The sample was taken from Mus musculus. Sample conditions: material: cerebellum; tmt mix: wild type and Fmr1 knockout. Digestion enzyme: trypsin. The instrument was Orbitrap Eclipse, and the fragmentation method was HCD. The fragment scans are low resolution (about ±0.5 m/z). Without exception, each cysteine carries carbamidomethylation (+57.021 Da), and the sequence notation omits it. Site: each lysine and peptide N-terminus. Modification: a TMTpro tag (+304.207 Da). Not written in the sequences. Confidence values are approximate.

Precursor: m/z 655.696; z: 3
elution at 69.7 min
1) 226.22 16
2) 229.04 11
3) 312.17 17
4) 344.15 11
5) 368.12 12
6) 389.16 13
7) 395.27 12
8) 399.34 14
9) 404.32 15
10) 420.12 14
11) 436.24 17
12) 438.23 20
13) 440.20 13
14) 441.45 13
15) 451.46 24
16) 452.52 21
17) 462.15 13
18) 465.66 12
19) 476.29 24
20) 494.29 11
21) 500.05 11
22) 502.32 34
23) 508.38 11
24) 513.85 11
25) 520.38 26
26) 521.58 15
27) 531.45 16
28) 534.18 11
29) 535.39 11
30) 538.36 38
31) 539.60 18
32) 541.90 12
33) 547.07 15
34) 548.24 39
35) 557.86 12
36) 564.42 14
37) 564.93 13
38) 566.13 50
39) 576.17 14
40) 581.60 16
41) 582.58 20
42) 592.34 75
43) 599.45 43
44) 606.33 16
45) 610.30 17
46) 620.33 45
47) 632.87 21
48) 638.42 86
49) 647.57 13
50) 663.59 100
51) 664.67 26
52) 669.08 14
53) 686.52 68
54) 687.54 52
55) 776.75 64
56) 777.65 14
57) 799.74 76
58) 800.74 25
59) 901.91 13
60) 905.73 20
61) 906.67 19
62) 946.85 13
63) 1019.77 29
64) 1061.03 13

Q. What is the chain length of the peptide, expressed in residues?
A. It contains 14 residues.

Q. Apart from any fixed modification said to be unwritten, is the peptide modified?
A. No, none to report.

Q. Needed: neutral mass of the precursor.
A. 1964.066 Da, where the mass equals 3 times (m/z − 1.00728).

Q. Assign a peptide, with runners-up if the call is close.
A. DWGIENFISPTLLR, 0.99

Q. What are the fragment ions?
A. 502.32 [y4] | 599.45 [y5] | 686.52 [y6] | 344.15 [y6++] | 799.74 [y7] | 946.85 [y8] | 663.59 [b3] | 776.75 [b4] | 905.73 [b5] | 1019.77 [b6] | 581.60 [y5-H2O] | 582.58 [y5-NH3] | 664.67 [b3 iso1] | 777.65 [b4 iso1] | 800.74 [y7 iso1]

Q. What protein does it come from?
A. FERM and PDZ domain-containing protein 1 (Frmpd1, A2AKB4), residues 334 to 347.

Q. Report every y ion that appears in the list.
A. y4, y5, y6, y7 and y8.